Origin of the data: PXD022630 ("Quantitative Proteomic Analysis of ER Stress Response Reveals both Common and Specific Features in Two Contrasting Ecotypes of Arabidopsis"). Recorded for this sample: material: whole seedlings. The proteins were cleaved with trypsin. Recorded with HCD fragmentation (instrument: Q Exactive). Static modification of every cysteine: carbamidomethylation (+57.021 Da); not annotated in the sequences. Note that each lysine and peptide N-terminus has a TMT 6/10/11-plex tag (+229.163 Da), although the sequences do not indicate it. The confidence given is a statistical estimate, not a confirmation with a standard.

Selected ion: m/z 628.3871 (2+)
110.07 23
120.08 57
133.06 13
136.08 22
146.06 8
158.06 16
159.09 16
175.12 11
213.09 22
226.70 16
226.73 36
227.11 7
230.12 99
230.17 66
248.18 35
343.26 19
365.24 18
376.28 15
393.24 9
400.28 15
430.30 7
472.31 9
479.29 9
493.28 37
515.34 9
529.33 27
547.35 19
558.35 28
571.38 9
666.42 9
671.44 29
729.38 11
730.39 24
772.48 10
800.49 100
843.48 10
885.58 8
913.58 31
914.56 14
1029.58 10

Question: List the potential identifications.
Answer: LSQIEIIPN - very high, 99%

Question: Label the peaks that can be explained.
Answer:
  133.06 y1
  230.12 y2
  343.26 b1
  430.30 b2
  558.35 b3
  671.44 b4
  800.49 b5
  913.58 b6
  213.09 y2-NH3
  885.58 a6
  230.17 whole tag

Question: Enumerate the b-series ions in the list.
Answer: b1, b2, b3, b4, b5 and b6.

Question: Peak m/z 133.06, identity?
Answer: Peak at m/z 133.06, assigned y1: the last residue (N), charge 1+.

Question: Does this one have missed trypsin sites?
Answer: Count: 0.

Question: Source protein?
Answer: Bifunctional aspartokinase/homoserine dehydrogenase 1, chloroplastic (AKHSDH1, Q9SA18), residues 474 to 482 (other genes whose proteins hold it: 4).